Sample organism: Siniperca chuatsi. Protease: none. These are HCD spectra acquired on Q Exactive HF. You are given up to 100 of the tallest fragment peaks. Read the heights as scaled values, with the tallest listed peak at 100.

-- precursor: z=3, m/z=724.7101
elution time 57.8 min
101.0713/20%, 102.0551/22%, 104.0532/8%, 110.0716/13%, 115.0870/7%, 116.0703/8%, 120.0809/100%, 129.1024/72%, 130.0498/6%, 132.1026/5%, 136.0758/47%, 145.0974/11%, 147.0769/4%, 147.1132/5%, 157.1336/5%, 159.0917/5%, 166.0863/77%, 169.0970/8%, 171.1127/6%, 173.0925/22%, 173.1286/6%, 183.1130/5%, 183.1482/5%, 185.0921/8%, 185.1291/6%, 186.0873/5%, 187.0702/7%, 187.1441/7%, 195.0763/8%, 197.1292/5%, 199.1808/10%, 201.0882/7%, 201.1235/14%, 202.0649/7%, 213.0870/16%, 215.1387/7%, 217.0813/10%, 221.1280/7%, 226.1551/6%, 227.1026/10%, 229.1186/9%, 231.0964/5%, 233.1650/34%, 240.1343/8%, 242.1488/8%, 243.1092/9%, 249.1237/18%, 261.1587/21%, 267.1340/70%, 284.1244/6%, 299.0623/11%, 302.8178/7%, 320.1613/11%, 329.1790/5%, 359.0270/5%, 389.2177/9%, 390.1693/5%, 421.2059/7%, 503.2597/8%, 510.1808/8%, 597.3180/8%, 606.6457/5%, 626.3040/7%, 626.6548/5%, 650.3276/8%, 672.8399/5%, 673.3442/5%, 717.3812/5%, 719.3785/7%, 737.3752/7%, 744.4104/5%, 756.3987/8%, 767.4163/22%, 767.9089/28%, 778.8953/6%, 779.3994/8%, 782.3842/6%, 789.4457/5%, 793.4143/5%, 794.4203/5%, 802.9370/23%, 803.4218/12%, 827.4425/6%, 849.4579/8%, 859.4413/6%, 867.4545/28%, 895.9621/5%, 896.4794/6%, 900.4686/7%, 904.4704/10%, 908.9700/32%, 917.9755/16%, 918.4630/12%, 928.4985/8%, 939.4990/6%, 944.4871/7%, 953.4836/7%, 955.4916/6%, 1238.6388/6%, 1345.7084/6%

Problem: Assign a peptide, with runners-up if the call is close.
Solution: FLQNFKAGARALTDAETATF
Estimated probability: 99%

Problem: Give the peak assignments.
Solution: immonium Q (101.0713); immonium E (102.0551); immonium F (120.0809); TA-CO internal (145.0974); AL-CO internal (157.1336); y1 (166.0863); TA internal (173.0925); AL internal (185.1291); DA internal (187.0702); LT-CO internal (187.1441); LT-H2O internal (197.1292); AE internal (201.0882); ET-H2O internal (213.0870); LT internal (215.1387); TD internal (217.0813); ET internal (231.0964); a2 (233.1650); LQ internal (242.1488); QN internal (243.1092); y2-H2O (249.1237); b2 (261.1587); y2 (267.1340); y3-H2O (320.1613); b3 (389.2177); y4-H2O (421.2059); b4 (503.2597); b5 (650.3276); b14^2 (767.4163); b15-NH3^2 (794.4203); b15^2 (802.9370); b7 (849.4579); b16^2 (867.4545); b17-H2O^2 (908.9700); b17^2 (917.9755); b18-H2O^2 (944.4871); b18^2 (953.4836)

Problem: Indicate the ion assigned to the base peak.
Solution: What appears at m/z 120.0809 is immonium F, namely the immonium ion of phenylalanine.

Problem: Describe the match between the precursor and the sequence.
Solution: The computed m/z is 724.7076; the error is therefore +3.4 ppm.

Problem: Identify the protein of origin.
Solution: Parvalbumin (D2KQG1), residues 67 to 86.

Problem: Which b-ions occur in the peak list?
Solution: b2, b3, b4, b5, b7, b14, b15, b16, b17 and b18.